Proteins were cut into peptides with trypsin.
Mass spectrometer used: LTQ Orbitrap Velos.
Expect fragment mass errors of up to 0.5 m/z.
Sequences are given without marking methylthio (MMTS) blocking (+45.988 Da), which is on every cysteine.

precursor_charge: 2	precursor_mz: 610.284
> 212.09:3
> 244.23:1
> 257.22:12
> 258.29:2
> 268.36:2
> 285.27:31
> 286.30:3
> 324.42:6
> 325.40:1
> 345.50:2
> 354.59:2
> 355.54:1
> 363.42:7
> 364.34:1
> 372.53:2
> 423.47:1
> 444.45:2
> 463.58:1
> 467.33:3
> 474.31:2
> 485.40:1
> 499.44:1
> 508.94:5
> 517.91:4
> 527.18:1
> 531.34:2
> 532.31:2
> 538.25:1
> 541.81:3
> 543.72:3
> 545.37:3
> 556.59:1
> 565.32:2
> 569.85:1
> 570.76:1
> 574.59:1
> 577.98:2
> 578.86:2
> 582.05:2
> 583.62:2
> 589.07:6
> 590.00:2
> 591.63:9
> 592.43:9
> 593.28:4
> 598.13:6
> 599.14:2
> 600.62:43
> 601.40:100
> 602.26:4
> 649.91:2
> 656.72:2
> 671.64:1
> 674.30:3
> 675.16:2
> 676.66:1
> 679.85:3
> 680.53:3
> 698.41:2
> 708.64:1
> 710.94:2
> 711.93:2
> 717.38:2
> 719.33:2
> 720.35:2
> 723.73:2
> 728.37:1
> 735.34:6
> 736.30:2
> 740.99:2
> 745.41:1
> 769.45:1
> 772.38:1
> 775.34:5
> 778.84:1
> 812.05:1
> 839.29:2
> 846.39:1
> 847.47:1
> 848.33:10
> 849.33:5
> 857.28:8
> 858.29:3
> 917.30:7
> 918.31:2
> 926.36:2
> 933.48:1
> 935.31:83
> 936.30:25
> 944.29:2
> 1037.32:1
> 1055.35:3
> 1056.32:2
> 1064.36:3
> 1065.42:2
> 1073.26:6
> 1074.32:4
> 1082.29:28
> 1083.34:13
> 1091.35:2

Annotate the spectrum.
257.22: a2 | 285.27: b2 | 541.81: y9²⁺ | 601.40: prec-H2O²⁺ | 735.34: y6 | 736.30: y6 13C | 848.33: y7 | 849.33: y7 13C | 857.28: b7 | 858.29: b7 13C | 917.30: y8-H2O | 935.31: y8 | 936.30: y8 13C | 1055.35: b9-H2O | 1064.36: y9-H2O | 1073.26: b9 | 1074.32: b9 13C | 1082.29: y9 | 1083.34: y9 13C

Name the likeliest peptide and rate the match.
HFSLENESEK [very strong]

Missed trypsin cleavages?
Zero.

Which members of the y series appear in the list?
y6, y7, y8 and y9.

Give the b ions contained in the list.
b2, b7 and b9.